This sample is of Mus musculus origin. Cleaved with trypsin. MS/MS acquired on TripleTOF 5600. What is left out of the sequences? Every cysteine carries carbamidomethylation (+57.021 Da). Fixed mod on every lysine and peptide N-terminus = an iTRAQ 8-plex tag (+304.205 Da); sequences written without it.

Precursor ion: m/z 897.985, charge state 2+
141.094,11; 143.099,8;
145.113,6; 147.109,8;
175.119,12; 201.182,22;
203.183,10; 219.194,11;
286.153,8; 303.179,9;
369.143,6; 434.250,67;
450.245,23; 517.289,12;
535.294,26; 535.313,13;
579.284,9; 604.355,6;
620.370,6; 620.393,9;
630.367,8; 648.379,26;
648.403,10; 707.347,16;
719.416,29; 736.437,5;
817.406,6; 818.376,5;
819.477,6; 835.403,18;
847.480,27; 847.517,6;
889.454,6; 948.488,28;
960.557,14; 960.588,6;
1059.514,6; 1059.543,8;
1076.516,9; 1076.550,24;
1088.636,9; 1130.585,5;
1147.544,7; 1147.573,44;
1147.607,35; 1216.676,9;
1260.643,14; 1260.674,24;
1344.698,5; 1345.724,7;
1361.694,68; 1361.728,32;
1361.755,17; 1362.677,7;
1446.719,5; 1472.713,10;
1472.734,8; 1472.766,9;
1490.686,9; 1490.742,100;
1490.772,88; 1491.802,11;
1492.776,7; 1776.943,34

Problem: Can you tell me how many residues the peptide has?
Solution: A total of 12 residues.

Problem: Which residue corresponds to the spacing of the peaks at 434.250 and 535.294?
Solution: The spacing comes out at 101.044. That corresponds to threonine (T), residue mass 101.048.

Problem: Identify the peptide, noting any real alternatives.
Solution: ETLAQLQQEFQR [confident]

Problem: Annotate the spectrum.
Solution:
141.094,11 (?); 143.099,8 (?);
145.113,6 (?); 147.109,8 (?);
175.119,12 (y1); 201.182,22 (?);
203.183,10 (?); 219.194,11 (?);
286.153,8 (y2-17); 303.179,9 (y2);
369.143,6 (?); 434.250,67 (b1);
450.245,23 (y3); 517.289,12 (b2-18);
535.294,26 (b2); 535.313,13 (?);
579.284,9 (y4); 604.355,6 (?);
620.370,6 (?); 620.393,9 (a3);
630.367,8 (b3-18); 648.379,26 (b3);
648.403,10 (?); 707.347,16 (y5);
719.416,29 (b4); 736.437,5 (?);
817.406,6 (y6-18); 818.376,5 (y6-17);
819.477,6 (?); 835.403,18 (y6);
847.480,27 (b5); 847.517,6 (?);
889.454,6 (?); 948.488,28 (y7);
960.557,14 (b6); 960.588,6 (?);
1059.514,6 (y8-17); 1059.543,8 (?);
1076.516,9 (?); 1076.550,24 (y8);
1088.636,9 (b7); 1130.585,5 (?);
1147.544,7 (?); 1147.573,44 (y9);
1147.607,35 (?); 1216.676,9 (b8);
1260.643,14 (?); 1260.674,24 (y10);
1344.698,5 (y11-17); 1345.724,7 (b9);
1361.694,68 (?); 1361.728,32 (y11);
1361.755,17 (?); 1362.677,7 (?);
1446.719,5 (?); 1472.713,10 (?);
1472.734,8 (?); 1472.766,9 (?);
1490.686,9 (?); 1490.742,100 (?);
1490.772,88 (?); 1491.802,11 (?);
1492.776,7 (b10); 1776.943,34 (?)